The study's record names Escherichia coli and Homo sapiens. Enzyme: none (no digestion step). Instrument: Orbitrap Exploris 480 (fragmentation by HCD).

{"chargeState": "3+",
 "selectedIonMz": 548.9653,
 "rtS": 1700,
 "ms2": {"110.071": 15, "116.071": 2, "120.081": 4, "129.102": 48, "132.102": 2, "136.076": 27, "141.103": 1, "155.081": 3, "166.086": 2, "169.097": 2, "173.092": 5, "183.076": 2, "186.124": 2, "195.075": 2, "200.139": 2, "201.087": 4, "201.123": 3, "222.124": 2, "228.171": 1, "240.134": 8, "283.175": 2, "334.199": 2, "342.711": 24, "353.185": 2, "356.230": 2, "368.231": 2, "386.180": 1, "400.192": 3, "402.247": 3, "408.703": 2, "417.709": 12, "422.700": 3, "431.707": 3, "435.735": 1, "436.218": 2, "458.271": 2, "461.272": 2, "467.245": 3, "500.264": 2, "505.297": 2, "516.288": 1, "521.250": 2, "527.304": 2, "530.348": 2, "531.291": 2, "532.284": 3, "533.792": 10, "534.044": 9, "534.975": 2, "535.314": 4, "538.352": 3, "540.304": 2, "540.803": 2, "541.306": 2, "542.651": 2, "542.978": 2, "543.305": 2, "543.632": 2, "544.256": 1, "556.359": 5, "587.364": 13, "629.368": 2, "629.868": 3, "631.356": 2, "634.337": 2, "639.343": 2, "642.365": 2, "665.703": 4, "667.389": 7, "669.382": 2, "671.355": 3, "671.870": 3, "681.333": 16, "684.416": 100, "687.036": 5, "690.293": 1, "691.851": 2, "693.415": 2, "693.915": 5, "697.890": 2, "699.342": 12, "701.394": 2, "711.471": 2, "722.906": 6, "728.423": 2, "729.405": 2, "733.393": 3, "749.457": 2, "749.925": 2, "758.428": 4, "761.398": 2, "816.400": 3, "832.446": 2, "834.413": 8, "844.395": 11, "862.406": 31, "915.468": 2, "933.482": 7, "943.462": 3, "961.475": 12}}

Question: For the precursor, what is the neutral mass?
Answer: Take the m/z, subtract 1.00728, multiply what remains by 3, and you get 1643.874 Da.

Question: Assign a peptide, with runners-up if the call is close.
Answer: EAIDRNYVPGKVRQ, 99%

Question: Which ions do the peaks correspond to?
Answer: y6 (684.416), b7 (862.406), immonium Y (136.076), y6++ (342.711), b6-H2O (681.333), y5 (587.364), b8 (961.475), b6 (699.342), b7-H2O (844.395), a7 (834.413), a8 (933.482), y6-NH3 (667.389), y12++ (722.906), a2 (173.092), b2 (201.087), y13++ (758.428), b8-H2O (943.462), int(PG) (155.081), y3 (402.247), b7++ (431.707), b7-H2O++ (422.700), b9-NH3++ (521.250), int(GK) (186.124), b2-H2O (183.076), y6-NH3++ (334.199), int(PGK) (283.175), int(KV) (228.171), int(DRN) (386.180)

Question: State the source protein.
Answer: Sorting nexin-12 (SNX12, Q9UMY4, Homo sapiens), residues 149 to 162.

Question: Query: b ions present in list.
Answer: b2, b6, b7 and b8.

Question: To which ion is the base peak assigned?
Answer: The signal at m/z 684.416 corresponds to y6, namely the last 6 residues (PGKVRQ), charge 1+.

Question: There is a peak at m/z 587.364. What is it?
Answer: The ion y5 gives the peak at m/z 587.364; it corresponds to the last 5 residues (GKVRQ), charge 1+.